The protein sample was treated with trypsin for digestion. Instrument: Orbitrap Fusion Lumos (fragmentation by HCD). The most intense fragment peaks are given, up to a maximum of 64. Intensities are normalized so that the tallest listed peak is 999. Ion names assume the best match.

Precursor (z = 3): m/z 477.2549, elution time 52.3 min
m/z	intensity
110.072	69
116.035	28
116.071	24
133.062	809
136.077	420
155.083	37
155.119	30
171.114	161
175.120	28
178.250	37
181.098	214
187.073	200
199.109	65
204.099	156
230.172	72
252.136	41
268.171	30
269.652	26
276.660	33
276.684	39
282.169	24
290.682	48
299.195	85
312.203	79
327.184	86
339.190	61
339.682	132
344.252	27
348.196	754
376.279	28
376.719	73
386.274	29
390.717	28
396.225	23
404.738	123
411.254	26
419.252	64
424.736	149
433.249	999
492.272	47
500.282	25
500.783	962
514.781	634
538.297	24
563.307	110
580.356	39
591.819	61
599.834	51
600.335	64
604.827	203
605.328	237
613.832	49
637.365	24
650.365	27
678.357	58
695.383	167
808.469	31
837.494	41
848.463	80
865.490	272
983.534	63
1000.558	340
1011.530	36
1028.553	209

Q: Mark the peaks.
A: y1 +N 133.062 | y2 +A 204.099 | b1 +[+229.1629]-R 386.274 | b3 +GH 580.356 | b3^2 290.682 | b4 +D 695.383 | b4^2 348.196 | b5 +L 808.469 | b5^2 404.738 | b6 +G 865.490 | b6^2 433.249 | b7 +Y 1028.553 | b7^2 514.781 | b8^2 +P 563.307 | b9^2 +T 613.832 | y1-NH3 116.035 | y2-NH3 187.073 | b3-NH3^2 282.169 | b4-NH3 678.357 | b4-H2O^2 339.190 | b4-NH3^2 339.682 | b5-NH3^2 396.225 | b6-NH3 848.463 | b6-NH3^2 424.736 | b7-NH3 1011.530 | b9-H2O^2 604.827 | a6 837.494 | a7 1000.558 | internal-LG 171.114 | internal-PT-H2O 181.098 | internal-PT 199.109 | imm(H) 110.072 | imm(Y) 136.077 | tag ion 230.172 | b9-H2O^2 isotope 605.328

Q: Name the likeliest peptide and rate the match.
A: [+229.1629]-RGHDLGYPTAN - firm, 99%

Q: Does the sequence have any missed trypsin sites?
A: 1, C-terminal to R1.

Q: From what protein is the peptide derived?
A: Riboflavin biosynthesis protein (Dhaf_3672, B8FR02), residues 197 to 207.

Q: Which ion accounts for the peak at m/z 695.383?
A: The peak at m/z 695.383 comes from b4, that is, the first 4 residues (RGHD), charge 1+.